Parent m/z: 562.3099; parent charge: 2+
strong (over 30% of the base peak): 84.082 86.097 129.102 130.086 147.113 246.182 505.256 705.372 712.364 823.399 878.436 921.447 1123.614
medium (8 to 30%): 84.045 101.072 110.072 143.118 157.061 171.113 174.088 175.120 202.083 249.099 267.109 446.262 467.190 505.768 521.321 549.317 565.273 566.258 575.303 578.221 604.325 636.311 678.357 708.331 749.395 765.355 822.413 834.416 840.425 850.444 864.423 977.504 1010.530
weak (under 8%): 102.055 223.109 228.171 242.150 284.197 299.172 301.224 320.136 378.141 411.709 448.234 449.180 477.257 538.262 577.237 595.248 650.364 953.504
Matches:
  LGLQHEAEVK (very high, 99%)
Elemental formula: C49H82N14O16; Monoisotopic mass: 1122.6033 Da; Precursor mass error: +1.7 ppm; Matched intensity: 70%; Bond coverage: 9 of 9; Source protein: Motility protein A (motA, Q56331); Location: 206-215; Measured neutral mass: 1122.605 Da; Order taken from the database: none
Matched peaks:
ion	m/z
L/I immonium	86.097
y6	712.364
y1	147.113
y1-H2O	129.102
b8	878.436
y2	246.182
y7-NH3	823.399
K-NH3 immonium	84.082
y1-NH3	130.086
precursor	1123.614
y5	575.303
int(HEAE)	467.190
b7	749.395
y9++	505.768
y4	446.262
b2	171.113
y7	840.425
y9	1010.530
b6	678.357
Q immonium	101.072
H immonium	110.072
a2	143.118
int(HE)	267.109
b5	549.317
a8	850.444
int(HE-H2O)	249.099
b9	977.504
a5	521.321
y7-H2O	822.413
E-H2O immonium	84.045
E immonium	102.055
y8++	477.257
y8	953.504
y7-H2O++	411.709
int(LQ)	242.150
y2-H2O	228.171
b3	284.197
a6	650.364
int(GLQ)	299.172

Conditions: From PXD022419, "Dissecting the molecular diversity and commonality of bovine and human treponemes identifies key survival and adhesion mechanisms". Sample conditions: organism: Treponema phagedenis; material: cell pellet. Proteins were subjected to digestion with trypsin. Instrument used: Q Exactive.